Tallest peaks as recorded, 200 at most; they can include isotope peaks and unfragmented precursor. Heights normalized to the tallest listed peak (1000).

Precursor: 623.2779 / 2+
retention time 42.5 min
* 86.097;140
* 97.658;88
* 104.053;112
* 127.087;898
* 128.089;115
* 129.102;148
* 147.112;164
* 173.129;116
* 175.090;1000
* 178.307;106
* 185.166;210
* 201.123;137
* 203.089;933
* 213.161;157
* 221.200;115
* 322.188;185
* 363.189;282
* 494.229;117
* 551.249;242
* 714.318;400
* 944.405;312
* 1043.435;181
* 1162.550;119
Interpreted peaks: immonium M at 104.053 | y1-H2O at 129.102 | y1 at 147.112 | internal VT-CO at 173.129 | a2 at 175.090 | internal VT at 201.123 | b2 at 203.089 | y3 at 363.189 | y4 at 494.229 | y5 at 551.249 | y6 at 714.318 | y8 at 944.405
Possible peptides:
#1 AMVTEYGMSEK [0.99]
Monoisotopic mass: 1244.5417 Da; Bond coverage: 7 of 10; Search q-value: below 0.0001; Protein match: ATP-dependent zinc metalloprotease FtsH (ftsH, O69076); Observed mass: 1244.541 Da

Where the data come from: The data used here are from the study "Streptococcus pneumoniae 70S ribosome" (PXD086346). Organism(s): Streptococcus pneumoniae TIGR4. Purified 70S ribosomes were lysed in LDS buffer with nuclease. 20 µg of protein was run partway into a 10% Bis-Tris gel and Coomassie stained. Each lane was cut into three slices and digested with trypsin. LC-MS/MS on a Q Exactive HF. Conditions of this sample: strain: TIGR4; material: purified 70S ribosome; genotype: wild type; extract: in-gel trypsin digest, three gel slices. Digestion of the proteins employed trypsin. MS/MS acquired on Q Exactive HF.